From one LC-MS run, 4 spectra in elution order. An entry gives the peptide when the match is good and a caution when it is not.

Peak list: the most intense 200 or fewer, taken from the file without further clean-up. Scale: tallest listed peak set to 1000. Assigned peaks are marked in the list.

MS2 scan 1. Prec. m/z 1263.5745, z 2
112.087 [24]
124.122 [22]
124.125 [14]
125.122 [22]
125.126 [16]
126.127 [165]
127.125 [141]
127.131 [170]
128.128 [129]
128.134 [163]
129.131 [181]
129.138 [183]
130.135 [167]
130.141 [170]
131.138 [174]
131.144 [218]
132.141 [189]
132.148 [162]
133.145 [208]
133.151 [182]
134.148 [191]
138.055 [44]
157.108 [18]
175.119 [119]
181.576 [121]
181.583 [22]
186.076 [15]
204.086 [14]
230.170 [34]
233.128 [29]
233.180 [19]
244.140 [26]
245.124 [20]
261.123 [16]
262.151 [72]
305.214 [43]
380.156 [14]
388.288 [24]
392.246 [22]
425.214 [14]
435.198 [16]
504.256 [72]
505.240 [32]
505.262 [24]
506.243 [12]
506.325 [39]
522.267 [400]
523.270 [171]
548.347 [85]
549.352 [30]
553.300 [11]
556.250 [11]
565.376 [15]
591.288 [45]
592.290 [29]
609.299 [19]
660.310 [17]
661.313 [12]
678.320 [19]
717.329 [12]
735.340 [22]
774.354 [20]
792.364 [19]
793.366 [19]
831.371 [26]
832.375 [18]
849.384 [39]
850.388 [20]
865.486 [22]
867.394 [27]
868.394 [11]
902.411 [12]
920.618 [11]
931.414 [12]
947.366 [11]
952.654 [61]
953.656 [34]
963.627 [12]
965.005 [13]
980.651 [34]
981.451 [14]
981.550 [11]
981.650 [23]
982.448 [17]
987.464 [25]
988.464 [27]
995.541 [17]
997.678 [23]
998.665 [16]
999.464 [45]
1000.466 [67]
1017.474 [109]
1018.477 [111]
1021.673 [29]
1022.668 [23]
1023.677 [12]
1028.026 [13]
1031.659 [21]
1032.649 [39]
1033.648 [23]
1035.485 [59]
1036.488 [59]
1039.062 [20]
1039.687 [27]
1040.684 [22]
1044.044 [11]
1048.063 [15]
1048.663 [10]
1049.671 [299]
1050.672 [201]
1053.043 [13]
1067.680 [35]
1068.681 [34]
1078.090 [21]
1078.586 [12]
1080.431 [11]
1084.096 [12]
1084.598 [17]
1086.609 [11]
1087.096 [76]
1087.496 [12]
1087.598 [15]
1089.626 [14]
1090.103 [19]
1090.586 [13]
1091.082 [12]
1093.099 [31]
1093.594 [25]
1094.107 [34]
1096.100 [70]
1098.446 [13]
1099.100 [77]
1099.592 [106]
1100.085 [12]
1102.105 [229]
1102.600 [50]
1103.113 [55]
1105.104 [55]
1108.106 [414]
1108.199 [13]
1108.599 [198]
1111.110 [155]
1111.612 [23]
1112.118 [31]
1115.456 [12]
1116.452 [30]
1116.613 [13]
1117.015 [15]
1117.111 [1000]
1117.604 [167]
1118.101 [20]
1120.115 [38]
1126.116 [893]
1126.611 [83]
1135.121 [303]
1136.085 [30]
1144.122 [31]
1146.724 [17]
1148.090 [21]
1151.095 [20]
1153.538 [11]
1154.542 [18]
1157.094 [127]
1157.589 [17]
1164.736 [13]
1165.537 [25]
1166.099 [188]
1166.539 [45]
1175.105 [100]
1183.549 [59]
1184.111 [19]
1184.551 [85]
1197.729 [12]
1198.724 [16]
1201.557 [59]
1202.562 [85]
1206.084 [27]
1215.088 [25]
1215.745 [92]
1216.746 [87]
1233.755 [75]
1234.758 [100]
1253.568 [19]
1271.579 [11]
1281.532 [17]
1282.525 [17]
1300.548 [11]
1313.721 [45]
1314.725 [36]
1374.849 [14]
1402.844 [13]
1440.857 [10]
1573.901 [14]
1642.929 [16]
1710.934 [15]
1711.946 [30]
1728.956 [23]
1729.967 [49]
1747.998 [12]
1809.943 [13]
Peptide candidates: no peptide assigned

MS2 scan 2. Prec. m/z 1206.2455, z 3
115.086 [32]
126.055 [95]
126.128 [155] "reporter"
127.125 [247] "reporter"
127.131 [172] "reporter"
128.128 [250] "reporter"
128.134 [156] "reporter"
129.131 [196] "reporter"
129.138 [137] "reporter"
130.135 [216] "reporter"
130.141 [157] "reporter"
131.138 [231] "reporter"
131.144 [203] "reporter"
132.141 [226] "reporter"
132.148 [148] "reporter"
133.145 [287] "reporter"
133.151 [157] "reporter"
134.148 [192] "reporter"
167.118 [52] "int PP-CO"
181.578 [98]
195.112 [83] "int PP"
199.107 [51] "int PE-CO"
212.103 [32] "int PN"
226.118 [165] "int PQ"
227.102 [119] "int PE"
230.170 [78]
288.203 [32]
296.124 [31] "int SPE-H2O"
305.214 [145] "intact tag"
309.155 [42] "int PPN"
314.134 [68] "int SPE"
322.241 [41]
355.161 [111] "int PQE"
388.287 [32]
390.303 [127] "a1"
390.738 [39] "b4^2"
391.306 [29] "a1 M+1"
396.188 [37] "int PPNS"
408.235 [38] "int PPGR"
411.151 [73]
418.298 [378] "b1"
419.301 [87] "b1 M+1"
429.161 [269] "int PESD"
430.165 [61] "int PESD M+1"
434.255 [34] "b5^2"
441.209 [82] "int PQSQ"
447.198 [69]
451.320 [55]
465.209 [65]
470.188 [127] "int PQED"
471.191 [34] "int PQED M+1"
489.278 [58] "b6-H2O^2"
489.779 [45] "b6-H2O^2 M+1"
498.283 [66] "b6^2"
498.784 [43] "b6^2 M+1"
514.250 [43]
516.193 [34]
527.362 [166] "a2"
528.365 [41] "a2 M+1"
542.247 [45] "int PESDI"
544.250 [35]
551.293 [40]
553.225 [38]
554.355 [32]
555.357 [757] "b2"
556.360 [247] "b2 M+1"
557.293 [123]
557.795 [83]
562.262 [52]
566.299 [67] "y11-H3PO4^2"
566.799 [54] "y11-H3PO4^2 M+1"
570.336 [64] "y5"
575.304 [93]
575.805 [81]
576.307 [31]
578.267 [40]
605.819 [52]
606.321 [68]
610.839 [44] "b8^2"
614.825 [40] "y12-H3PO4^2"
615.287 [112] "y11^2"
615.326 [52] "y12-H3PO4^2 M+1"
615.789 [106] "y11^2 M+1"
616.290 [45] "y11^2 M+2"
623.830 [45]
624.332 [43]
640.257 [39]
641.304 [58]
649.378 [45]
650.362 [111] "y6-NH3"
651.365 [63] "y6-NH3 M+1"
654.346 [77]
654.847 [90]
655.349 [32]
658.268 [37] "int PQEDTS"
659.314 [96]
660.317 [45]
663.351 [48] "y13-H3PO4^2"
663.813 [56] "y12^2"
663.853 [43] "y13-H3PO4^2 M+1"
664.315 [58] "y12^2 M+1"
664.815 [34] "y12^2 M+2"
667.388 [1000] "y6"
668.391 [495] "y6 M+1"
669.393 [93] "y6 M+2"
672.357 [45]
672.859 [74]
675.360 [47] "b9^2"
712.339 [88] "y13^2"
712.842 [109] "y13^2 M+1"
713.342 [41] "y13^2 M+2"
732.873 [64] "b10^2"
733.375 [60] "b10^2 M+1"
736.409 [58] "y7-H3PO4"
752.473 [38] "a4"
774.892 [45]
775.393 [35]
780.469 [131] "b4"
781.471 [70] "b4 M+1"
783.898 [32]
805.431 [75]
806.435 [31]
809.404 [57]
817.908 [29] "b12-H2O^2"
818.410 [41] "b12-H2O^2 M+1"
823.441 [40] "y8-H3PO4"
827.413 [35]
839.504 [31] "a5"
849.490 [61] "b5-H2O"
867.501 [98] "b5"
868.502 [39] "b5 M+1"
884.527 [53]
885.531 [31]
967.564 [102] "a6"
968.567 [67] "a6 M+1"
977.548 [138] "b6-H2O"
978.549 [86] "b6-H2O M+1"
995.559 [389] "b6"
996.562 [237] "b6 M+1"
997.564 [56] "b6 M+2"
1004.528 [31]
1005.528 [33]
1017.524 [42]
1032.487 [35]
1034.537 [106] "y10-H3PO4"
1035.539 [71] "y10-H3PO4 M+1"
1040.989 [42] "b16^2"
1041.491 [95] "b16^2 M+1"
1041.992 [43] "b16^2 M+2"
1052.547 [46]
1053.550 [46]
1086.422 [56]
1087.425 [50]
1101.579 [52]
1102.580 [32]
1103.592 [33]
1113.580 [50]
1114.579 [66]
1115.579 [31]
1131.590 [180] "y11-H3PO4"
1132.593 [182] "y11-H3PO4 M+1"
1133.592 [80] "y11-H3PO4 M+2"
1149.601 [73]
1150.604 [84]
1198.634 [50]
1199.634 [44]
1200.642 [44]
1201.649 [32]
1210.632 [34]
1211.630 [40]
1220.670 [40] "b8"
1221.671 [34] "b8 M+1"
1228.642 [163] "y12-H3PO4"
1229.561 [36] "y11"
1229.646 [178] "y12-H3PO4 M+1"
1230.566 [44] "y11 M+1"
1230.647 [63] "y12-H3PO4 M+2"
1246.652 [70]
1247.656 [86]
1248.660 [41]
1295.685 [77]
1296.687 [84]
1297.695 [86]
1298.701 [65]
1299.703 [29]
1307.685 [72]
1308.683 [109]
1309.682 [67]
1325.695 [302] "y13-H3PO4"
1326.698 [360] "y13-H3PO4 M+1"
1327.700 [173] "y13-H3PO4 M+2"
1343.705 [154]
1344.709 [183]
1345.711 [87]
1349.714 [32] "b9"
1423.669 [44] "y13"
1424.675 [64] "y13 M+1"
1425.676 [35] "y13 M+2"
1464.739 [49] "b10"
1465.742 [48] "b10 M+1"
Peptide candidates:
- (+304.21)-IHPQSQPQEDTSPESDIPPPPNSS(+79.97)PPGRLQ (80%)
- (+304.21)-IHPQSQPQEDTS(+79.97)PESDIPPPPNSSPPGRLQ (10%)
- (+304.21)-IHPQSQPQEDTSPES(+79.97)DIPPPPNSSPPGRLQ (5%)
Protein: Neutrophil cytosol factor 2 (Ncf2, O70145)

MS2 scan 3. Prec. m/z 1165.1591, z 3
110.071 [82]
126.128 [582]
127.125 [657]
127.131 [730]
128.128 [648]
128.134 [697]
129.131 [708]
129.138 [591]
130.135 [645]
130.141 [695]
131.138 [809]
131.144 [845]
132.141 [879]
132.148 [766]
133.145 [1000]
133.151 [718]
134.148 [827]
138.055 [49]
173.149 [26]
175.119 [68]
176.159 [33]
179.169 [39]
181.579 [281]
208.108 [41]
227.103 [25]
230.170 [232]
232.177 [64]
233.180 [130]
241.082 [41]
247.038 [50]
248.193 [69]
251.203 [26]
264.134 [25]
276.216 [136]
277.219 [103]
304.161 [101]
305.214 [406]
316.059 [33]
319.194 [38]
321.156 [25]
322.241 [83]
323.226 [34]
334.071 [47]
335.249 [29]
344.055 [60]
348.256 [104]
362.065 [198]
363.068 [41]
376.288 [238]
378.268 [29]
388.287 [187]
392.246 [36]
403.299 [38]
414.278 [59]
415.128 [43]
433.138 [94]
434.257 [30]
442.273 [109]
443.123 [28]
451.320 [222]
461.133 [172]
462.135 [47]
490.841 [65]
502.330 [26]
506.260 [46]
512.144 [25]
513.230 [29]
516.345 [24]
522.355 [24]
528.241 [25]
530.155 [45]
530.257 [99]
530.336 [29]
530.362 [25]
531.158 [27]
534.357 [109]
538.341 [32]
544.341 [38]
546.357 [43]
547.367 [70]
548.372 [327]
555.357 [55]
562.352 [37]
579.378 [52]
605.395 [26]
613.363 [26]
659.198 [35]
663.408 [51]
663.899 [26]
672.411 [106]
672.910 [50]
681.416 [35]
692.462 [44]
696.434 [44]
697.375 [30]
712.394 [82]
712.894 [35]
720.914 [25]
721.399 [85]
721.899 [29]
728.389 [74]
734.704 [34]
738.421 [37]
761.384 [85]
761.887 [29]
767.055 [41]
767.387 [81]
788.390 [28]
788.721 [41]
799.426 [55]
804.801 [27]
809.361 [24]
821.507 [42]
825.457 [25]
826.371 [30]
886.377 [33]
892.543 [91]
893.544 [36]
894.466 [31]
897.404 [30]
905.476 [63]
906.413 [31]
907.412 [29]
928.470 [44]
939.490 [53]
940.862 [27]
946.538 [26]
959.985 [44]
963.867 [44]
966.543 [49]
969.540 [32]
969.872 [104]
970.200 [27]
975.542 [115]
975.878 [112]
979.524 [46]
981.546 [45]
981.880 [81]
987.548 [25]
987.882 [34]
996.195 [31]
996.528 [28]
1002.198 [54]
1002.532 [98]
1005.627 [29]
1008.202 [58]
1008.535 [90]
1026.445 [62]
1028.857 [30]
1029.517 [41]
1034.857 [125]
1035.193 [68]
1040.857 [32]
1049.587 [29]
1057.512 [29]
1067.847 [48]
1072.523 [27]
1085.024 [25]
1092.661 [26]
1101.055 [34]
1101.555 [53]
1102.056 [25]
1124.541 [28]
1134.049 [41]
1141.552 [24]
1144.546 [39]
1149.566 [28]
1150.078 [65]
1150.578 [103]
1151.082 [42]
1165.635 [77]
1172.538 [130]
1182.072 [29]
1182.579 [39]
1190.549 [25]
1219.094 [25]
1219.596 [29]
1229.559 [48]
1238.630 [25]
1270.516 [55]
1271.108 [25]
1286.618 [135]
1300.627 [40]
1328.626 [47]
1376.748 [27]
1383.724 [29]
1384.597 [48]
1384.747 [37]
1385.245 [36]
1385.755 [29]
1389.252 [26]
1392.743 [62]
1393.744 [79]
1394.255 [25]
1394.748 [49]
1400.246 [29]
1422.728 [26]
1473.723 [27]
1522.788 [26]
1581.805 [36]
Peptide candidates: no reliable match

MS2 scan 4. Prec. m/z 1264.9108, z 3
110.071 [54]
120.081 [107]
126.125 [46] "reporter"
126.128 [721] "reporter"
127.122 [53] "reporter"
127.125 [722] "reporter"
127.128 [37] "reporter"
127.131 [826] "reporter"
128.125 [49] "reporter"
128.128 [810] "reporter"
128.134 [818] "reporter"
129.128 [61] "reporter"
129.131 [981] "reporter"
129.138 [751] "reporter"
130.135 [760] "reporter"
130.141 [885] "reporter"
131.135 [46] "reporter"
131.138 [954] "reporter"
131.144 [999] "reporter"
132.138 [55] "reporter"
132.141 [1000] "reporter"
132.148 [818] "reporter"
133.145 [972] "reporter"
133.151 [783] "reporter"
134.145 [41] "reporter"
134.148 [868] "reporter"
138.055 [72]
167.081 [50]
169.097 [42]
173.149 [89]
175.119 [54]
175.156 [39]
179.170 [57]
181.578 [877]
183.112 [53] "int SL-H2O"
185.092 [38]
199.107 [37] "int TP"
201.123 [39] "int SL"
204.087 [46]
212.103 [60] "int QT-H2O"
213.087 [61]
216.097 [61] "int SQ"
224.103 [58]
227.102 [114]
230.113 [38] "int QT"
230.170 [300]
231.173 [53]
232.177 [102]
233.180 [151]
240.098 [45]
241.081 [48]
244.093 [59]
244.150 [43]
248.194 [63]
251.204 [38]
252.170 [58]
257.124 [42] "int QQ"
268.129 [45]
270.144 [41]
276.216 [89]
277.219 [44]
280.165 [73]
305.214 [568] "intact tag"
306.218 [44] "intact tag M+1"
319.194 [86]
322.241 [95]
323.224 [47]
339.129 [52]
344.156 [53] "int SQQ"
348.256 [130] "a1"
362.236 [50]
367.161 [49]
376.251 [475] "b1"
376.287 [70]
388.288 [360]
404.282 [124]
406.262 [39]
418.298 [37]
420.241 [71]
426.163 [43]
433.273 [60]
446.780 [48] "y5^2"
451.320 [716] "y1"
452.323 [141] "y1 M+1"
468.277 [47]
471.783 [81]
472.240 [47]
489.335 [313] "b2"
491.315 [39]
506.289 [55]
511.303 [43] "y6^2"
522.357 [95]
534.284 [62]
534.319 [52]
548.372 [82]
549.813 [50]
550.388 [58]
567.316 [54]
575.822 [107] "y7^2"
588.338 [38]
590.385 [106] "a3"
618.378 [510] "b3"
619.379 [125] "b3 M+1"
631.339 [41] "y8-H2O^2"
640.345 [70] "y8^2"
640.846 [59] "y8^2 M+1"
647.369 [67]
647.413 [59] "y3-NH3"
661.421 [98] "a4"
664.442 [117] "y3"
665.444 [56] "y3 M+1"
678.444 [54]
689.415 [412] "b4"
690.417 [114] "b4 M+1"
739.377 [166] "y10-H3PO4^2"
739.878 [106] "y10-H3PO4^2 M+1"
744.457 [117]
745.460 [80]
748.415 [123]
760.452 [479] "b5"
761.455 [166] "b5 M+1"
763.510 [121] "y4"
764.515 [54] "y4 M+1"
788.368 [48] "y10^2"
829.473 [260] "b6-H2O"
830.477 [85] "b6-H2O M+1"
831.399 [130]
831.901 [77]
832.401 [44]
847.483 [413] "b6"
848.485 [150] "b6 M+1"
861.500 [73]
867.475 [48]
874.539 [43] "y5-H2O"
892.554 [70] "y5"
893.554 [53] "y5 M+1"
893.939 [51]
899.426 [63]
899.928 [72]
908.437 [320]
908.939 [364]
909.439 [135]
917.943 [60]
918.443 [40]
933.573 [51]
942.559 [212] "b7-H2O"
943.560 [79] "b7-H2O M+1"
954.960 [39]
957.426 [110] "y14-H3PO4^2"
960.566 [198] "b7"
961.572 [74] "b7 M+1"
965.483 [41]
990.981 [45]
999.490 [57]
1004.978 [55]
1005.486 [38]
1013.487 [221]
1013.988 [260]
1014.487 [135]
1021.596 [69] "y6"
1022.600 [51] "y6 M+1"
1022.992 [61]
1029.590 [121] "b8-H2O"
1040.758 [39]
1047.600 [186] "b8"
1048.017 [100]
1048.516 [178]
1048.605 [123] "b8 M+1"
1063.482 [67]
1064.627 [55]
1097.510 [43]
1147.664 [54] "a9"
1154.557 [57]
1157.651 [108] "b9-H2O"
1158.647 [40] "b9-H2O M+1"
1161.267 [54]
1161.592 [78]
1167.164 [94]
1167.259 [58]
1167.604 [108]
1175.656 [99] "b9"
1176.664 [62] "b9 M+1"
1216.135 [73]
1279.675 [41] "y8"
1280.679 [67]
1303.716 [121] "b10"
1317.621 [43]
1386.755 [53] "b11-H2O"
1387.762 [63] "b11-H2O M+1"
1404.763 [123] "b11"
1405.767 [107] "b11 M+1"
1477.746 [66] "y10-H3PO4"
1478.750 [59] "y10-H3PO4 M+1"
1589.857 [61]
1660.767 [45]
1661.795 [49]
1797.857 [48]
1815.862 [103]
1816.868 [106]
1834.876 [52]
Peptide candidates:
- (+304.21)-ALEAASLSQQTPS(+79.97)LPGS(+79.97)DS(+79.97)EEEEEVGRK(+304.21) (75%)
- (+304.21)-ALEAASLSQQT(+79.97)PSLPGS(+79.97)DS(+79.97)EEEEEVGRK(+304.21) (10%)
Protein: Ribosomal RNA-processing protein 8 (Rrp8, Q9DB85)

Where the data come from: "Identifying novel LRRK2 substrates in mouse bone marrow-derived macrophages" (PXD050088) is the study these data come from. Sample origin: Mus musculus. The study asks how the Parkinson's disease-linked LRRK2 G2019S variant, and a kinase-dead D1994A mutant, change LRRK2 substrate phosphorylation in mouse bone marrow-derived macrophages after lysosomal damage. Wild-type and mutant macrophages, untreated or treated with LLOMe, were compared by TMTpro 16-plex proteomics and phosphoproteomics with four replicates per condition. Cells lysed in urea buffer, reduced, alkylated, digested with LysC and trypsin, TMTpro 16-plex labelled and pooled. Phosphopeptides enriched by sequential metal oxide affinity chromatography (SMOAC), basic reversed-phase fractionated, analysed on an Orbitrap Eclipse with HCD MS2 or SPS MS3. Conditions of this sample: material: bone marrow-derived macrophages. Proteins were proteolysed with trypsin. The peptide ions were fragmented by HCD; the mass spectrometer was Orbitrap Eclipse.